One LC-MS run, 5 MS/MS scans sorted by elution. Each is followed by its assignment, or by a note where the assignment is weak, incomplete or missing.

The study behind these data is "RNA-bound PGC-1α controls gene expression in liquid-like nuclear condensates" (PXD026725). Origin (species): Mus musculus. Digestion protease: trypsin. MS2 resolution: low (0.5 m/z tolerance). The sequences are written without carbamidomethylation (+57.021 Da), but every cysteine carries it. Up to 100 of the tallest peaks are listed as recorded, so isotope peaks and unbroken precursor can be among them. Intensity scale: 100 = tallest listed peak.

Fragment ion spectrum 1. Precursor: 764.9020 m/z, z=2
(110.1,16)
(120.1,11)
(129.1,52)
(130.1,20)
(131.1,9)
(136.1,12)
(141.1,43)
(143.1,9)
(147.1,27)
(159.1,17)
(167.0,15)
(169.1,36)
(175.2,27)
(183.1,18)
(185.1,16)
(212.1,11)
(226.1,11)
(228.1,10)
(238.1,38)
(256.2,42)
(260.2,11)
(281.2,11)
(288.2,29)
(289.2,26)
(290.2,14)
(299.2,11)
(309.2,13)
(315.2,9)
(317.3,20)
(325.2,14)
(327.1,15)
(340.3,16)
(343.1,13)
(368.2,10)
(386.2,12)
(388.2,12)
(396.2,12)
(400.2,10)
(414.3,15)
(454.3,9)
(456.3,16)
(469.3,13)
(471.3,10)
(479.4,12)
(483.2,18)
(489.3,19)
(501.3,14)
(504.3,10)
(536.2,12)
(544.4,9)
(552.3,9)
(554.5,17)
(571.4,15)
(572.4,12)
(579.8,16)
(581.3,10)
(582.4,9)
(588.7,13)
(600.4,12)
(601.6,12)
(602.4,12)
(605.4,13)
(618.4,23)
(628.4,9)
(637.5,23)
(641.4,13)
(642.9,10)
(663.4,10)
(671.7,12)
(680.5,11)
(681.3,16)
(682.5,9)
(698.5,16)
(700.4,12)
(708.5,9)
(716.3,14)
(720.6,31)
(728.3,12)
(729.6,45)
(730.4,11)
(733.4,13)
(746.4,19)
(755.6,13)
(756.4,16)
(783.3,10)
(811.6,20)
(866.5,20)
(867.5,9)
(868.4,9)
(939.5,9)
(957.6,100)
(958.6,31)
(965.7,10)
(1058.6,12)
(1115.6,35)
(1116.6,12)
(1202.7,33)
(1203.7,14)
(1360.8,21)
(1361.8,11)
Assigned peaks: 129.1 -> y(1)-H2O | 141.1 -> a(2) | 147.1 -> y(1) | 169.1 -> b(2) | 228.1 -> a(3) | 238.1 -> b(3)-H2O | 256.2 -> b(3) | 260.2 -> y(2) | 299.2 -> a(4) or y(3)-H2O | 309.2 -> b(4)-H2O | 317.3 -> y(3) | 327.1 -> b(4) | 386.2 -> a(5) | 388.2 -> y(4) | 396.2 -> b(5)-H2O | 414.3 -> b(5) | 471.3 -> b(6) or y(5)-H2O | 479.4 -> y(9)++ | 489.3 -> y(5) | 544.4 -> a(7) | 618.4 -> y(6) | 637.5 -> y(13)++ | 720.6 -> y(15)-H2O++ | 729.6 -> y(15)++ | 746.4 -> y(7) | 957.6 -> y(9) | 958.6 -> y(9) isotope | 1058.6 -> y(10) | 1115.6 -> y(11) | 1116.6 -> y(11) isotope | 1202.7 -> y(12) | 1203.7 -> y(12) isotope | 1360.8 -> y(14) | 1361.8 -> y(14) isotope
Top candidate: APSASGTPNKETAGLK [very high]
Chemical formula: C64H109N19O24
Calculated mass: 1527.7893 Da
Protein match: Caldesmon 1 (Cald1, E9QA15)
Cleavage: one end was not made by the enzyme

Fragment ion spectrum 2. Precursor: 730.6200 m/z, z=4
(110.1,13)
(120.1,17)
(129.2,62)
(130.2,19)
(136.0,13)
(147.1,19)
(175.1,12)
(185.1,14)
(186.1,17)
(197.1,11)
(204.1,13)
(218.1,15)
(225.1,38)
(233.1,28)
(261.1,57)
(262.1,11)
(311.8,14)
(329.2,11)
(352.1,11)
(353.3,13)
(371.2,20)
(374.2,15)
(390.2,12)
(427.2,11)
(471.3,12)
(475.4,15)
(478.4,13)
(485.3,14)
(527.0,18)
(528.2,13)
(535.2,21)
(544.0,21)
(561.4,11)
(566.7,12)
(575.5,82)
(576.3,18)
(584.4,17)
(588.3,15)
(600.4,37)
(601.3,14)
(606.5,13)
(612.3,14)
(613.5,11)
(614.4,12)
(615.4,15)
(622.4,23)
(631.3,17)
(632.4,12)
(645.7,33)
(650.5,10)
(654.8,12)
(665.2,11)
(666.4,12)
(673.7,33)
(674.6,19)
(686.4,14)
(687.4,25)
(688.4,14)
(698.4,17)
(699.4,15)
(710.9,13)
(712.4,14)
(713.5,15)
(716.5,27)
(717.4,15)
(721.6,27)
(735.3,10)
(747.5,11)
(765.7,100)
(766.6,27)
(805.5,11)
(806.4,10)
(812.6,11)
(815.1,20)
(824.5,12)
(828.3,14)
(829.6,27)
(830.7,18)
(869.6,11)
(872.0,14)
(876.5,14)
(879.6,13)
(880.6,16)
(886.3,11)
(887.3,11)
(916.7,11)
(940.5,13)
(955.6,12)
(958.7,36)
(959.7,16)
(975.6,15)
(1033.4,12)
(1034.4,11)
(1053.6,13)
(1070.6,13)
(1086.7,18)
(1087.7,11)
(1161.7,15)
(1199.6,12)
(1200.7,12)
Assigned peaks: 110.1 -> imm. H | 120.1 -> imm. F | 175.1 -> y(1) | 197.1 -> a(2) | 225.1 -> b(2) | 427.2 -> b(4) | 575.5 -> y(10)++ | 622.4 -> y(5) | 645.7 -> b(12)++ | 673.7 -> y(12)++ | 721.6 -> y(6) | 765.7 -> y(14)++ | 815.1 -> y(15)++ or b(8) | 879.6 -> y(16)++ | 886.3 -> b(9) | 955.6 -> y(8) | 1033.4 -> b(10)
Top candidate: SHSDN(deam)GTDAFKEVPSPVPPPHVPPRPR as its M+1 isotope [high]
Chemical formula: C129H196N38O40
Calculated mass: 2917.4471 Da
Protein match: Sorbin and SH3 domain-containing protein 2 (Sorbs2, Q3UTJ2)

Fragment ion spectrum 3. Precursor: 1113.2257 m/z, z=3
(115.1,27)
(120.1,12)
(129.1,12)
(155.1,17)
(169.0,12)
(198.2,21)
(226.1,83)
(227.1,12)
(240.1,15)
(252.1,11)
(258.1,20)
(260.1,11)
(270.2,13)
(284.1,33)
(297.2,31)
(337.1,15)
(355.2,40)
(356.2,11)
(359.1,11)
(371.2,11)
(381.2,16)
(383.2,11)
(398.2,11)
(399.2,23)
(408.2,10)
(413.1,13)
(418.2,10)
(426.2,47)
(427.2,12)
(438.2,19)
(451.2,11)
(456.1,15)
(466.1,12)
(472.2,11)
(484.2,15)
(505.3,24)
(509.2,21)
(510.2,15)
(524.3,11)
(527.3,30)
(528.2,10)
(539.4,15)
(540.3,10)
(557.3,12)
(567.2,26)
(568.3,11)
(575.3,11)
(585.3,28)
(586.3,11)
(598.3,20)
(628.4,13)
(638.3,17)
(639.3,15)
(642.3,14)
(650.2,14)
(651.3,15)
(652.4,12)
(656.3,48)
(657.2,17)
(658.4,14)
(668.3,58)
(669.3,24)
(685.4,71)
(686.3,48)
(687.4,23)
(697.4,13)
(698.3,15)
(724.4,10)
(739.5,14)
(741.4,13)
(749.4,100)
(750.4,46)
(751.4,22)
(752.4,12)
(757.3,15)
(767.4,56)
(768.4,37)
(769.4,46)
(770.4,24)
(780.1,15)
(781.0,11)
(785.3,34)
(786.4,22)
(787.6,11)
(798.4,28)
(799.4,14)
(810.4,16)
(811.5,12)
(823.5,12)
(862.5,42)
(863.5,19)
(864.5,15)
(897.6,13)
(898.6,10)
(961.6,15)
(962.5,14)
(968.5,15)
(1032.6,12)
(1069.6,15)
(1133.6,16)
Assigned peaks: 129.1 -> y(1)-H2O | 155.1 -> b(2) | 260.1 -> y(2) | 284.1 -> b(3) | 337.1 -> b(4)-H2O | 355.2 -> b(4) | 356.2 -> b(4) isotope | 418.2 -> y(4) | 438.2 -> b(5)-H2O | 456.1 -> b(5) | 505.3 -> y(5) | 557.3 -> a(6) | 585.3 -> b(6) | 586.3 -> b(6) isotope | 652.4 -> y(6) | 656.3 -> b(13)++ | 668.3 -> b(7)-H2O | 669.3 -> b(7)-H2O isotope | 749.4 -> y(7) | 750.4 -> y(7) isotope | 767.4 -> b(8)-H2O | 785.3 -> b(8) | 786.4 -> b(8) isotope | 862.5 -> y(8) | 863.5 -> y(8) isotope | 961.6 -> y(9) | 1032.6 -> y(10) | 1133.6 -> y(11)
Top candidate: PGEATETVPATEQELPQPQAETAVLPM(ox)SSALK as its M+1 isotope [high]
Chemical formula: C143H234N36O53S
Calculated mass: 3335.6443 Da
Protein match: Nascent polypeptide-associated complex subunit alpha, muscle-specific form (Naca, P70670)

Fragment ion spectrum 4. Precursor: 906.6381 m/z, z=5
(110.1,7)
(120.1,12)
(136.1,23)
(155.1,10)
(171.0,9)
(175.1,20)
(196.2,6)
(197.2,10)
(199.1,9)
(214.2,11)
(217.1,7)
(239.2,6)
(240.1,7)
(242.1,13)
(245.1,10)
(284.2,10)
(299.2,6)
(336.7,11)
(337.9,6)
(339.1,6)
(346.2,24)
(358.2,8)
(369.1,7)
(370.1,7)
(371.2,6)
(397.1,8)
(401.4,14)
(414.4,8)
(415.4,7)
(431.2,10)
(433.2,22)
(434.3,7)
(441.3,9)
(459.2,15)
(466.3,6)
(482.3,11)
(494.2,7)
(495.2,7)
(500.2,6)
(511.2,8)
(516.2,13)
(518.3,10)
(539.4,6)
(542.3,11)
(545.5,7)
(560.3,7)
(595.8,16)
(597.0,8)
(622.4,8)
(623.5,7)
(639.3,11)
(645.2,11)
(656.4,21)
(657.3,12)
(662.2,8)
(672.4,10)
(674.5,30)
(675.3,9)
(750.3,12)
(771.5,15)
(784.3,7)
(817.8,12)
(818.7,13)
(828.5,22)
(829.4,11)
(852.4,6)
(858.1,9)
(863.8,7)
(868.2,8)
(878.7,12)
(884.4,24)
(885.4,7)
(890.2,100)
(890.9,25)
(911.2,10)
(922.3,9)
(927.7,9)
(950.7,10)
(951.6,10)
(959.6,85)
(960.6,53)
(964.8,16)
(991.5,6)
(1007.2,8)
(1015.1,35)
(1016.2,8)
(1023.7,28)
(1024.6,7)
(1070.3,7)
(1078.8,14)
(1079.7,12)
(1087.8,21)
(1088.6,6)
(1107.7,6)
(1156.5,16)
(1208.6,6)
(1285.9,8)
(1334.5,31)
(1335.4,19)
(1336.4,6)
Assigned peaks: 110.1 -> imm. H | 120.1 -> imm. F | 136.1 -> imm. Y | 175.1 -> y(1) | 199.1 -> b(2) | 336.7 -> y(5)++ | 346.2 -> b(3) | 401.4 -> y(6)++ | 441.3 -> b(4)-H2O | 459.2 -> b(4) | 518.3 -> y(4)-NH3 | 539.4 -> y(8)++ | 542.3 -> b(5)-H2O | 560.3 -> b(5) | 656.4 -> b(6)-H2O | 672.4 -> y(5) | 674.5 -> b(6) | 675.3 -> b(6) isotope | 771.5 -> b(7) | 784.3 -> y(6)-NH3 | 828.5 -> b(8) | 829.4 -> b(8) isotope | 890.2 -> y(23)+++ | 911.2 -> y(15)++ | 927.7 -> y(24)+++ | 959.6 -> y(16)++ | 991.5 -> b(9) | 1023.7 -> y(17)++ | 1334.5 -> y(23)++
Top candidate: TPFITNPGYDTEN(deam)GIQLPGTTHQQPSVGQQMIFEEHGFRR [low]; or TPFITNPGYDTENGIQLPGTTHQ(deam)QPSVGQQMIFEEHGFRR [very low]; or TPFITNPGYDTENGIQLPGTTHQQ(deam)PSVGQQMIFEEHGFRR [very low]
Positional isomers that this scan does not fully resolve.
Protein match: Fibronectin (Fn1, P11276)

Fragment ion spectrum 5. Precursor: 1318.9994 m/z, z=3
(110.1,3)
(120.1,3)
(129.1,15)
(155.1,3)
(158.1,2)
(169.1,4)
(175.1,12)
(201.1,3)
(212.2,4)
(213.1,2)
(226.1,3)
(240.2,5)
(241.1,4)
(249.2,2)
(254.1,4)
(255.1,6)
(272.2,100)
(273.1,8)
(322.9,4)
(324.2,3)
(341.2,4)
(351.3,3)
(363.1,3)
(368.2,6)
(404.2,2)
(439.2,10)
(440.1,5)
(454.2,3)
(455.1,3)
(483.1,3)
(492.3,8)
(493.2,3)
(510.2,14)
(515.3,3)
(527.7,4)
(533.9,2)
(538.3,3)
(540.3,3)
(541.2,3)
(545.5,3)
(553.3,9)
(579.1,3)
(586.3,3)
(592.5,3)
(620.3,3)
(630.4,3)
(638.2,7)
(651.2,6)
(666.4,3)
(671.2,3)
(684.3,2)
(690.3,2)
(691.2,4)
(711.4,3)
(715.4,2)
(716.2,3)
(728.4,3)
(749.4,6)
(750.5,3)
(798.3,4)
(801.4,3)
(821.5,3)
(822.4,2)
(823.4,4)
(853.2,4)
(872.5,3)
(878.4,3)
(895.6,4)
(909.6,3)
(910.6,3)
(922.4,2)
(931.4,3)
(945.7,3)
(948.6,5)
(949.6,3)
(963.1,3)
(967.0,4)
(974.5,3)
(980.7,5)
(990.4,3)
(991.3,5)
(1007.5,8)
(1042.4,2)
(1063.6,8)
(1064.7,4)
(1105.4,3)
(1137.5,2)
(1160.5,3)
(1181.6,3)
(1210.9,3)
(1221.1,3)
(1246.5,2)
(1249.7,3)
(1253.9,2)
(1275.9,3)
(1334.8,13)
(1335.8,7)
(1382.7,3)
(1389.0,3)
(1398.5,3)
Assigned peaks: 110.1 -> imm. H | 158.1 -> y(1)-NH3 | 175.1 -> y(1) | 272.2 -> y(2) | 363.1 -> b(3) | 439.2 -> b(8)++ | 510.2 -> b(4) | 715.4 -> y(7) | 749.4 -> b(7) | 750.5 -> b(7) isotope | 948.6 -> b(9) | 949.6 -> b(9) isotope | 1063.6 -> y(30)-H2O+++ or y(30)-NH3+++ | 1160.5 -> b(11) | 1334.8 -> y(14) | 1335.8 -> y(14) isotope
Top candidate: FSKFPAAQAPDPNEIPKIETDHWPGPPSLAAVGTDPR as its M+1 isotope [high]
Chemical formula: C180H269N47O54
Calculated mass: 3952.9748 Da
Protein match: Actin-binding LIM protein 1 (Ablim1, Q8K4G5)